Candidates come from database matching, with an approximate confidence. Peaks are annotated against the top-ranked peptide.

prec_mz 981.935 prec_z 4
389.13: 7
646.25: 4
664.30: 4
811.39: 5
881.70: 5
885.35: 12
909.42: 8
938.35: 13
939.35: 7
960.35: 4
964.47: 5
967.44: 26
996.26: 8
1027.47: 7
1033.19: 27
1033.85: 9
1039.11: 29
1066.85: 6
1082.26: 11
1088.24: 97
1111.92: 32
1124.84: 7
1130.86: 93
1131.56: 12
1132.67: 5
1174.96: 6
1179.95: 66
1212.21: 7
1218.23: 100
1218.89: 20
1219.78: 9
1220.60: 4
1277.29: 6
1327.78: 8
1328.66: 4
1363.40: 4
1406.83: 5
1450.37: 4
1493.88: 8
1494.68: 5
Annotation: 881.70 = y(14)^2+; 1277.29 = y(21)^2+; 1327.78 = y(22)^2+ +T; 885.35 = y(22)^3+; 1363.40 = y(23)^2+ +A; 909.42 = y(23)^3+; 1406.83 = y(24)^2+ +S; 1450.37 = y(25)^2+ +S; 967.44 = y(25)^3+; 1493.88 = y(26)^2+ +S; 996.26 = y(26)^3+; 1039.11 = y(27)^3+ +Q; 1088.24 = y(28)^3+ +F; 1111.92 = y(29)^3+ +A; 1130.86 = y(30)^3+ +G; 1179.95 = y(31)^3+ +F; 1218.23 = y(32)^3+ +D; 389.13 = b(3) +SWD; 664.30 = b(6) +FGA; 811.39 = b(7) +F; 646.25 = b(6)-H2O; 938.35 = y(24)^3+ or y(15)^2+; 1033.19 = y(27)-H2O^3+ or y(27)-NH3^3+
Top candidate: SWDFGAFQSSSATDSSMEEIFQHLM(ox)AYHQEASKR
Conf.: highly likely
Runners-up: SWDFGAFQSSSATDSSM(ox)EEIFQHLMAYHQEASKR [less likely]
Modifications: oxidation on M25 | Calculated monoisotopic mass: 3923.7156 Da | Backbone bonds with an ion: 13 of 33 | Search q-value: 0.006 | Protein's organism: Homo sapiens | Order taken from the database: S1-W2, D14-I20, F21-R34

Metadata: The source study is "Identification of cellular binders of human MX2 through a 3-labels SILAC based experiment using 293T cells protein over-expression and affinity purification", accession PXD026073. Sample from Homo sapiens. The study searches for cellular proteins that bind the interferon-induced antiviral protein MX2 in human 293T cells. Tagged MX2, MX1, the MX2 R11-13A mutant, GFP or GFP fused to the MX2 amino-terminal domain, or empty vector were over-expressed in cells labelled by 3-plex SILAC, affinity purified, pooled and compared by binding protein ratios. Sample conditions: strain: 293T; material: cell lysate; extract: streptavidin affinity purification. Proteolysis was carried out with trypsin. The data come from LTQ Orbitrap Velos. The fragment scans are low resolution (about ±0.5 m/z).